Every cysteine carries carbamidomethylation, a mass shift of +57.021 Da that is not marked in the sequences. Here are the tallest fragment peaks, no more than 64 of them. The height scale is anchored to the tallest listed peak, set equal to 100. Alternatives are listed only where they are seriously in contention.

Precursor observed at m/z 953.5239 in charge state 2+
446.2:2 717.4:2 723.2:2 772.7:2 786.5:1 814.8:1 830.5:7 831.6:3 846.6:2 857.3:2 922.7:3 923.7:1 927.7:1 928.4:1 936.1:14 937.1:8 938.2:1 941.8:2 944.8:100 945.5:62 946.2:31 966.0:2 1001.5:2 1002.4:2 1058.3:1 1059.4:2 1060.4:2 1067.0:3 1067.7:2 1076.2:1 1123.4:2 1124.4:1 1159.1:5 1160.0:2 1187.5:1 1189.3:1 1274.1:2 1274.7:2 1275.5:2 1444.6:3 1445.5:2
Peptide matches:
* QSFVGLSNKDLGTITLGR, highly likely, 90%
Modifications: none; Molecular formula: C83H140N24O27; Error: +0.7 ppm; Bond coverage: 5 of 17; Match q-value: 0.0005; Precursor neutral mass: 1905.033 Da
Identified fragments:
y4	446.2
y7	717.4
y14²⁺	723.2
y8	830.5
y8 iso1	831.6
precursor-H2O²⁺	944.8
y9	945.5
b10-NH3	1059.4
b10-NH3 iso1	1060.4

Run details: The digest was prepared with trypsin. The experiment used LTQ Orbitrap as its mass spectrometer. Fragment masses are of low resolution, good to about 0.5 m/z.